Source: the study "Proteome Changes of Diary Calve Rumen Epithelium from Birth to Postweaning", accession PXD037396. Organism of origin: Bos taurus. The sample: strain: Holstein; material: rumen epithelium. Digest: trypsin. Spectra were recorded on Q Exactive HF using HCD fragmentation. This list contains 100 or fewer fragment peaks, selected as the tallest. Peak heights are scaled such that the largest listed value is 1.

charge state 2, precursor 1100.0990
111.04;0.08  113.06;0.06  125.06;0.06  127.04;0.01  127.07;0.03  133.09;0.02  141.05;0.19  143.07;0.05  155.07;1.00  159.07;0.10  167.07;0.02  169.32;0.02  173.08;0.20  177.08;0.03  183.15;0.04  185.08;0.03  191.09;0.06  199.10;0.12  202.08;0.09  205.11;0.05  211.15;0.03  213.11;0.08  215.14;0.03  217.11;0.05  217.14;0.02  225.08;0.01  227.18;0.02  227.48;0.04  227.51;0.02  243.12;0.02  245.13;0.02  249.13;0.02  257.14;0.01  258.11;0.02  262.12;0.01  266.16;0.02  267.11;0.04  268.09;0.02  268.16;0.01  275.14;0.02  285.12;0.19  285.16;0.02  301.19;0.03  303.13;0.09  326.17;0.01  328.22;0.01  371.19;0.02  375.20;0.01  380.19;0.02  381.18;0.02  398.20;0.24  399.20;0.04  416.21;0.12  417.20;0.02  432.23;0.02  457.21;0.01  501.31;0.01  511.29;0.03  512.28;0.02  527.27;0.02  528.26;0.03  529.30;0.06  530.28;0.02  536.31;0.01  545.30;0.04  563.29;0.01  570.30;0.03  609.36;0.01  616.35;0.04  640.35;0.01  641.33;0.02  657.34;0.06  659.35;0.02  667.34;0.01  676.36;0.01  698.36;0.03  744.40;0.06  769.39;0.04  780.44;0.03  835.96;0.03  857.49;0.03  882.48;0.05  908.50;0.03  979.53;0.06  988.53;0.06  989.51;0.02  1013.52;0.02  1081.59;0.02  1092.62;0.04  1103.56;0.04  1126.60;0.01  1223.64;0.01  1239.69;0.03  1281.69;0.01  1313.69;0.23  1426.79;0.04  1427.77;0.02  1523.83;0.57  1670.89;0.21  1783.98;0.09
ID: NSTIIFPLPIDMLQAIMGPK, probability 99%
Modifications: none
Molecular formula: C101H167N23O27S2
Theoretical neutral mass: 2198.1843 Da
Intensity explained: 44%
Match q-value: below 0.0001
Order taken from the database: N1-S2, P9-I10, A15-I16, G18-K20
Fragment annotation: b2+ = 202.08 | int(TI) = 215.14 | int(ML-CO) = 217.14 | int(II) = 227.18 | int(ML) = 245.13 | a3+ = 275.14 | b3-H2O+ = 285.12 | y3+ = 301.19 | b3+ = 303.13 | int(PID) = 326.17 | int(TII) = 328.22 | b4-H2O+ = 398.20 | b4-NH3+ = 399.20 | b4+ = 416.21 | y4+ = 432.23 | int(PIDM) = 457.21 | b5-H2O+ = 511.29 | b5-NH3+ = 512.28 | b5+ = 529.30 | y6+ = 616.35 | y12++ = 657.34 | b6-NH3+ = 659.35 | b6+ = 676.36 | int(PIDMLQ) = 698.36 | y7+ = 744.40 | y15++ = 835.96 | y8+ = 857.49 | y9+ = 988.53 | y10+ = 1103.56 | y12+ = 1313.69 | y13+ = 1426.79 | y14+ = 1523.83 | y15+ = 1670.89 | y16+ = 1783.98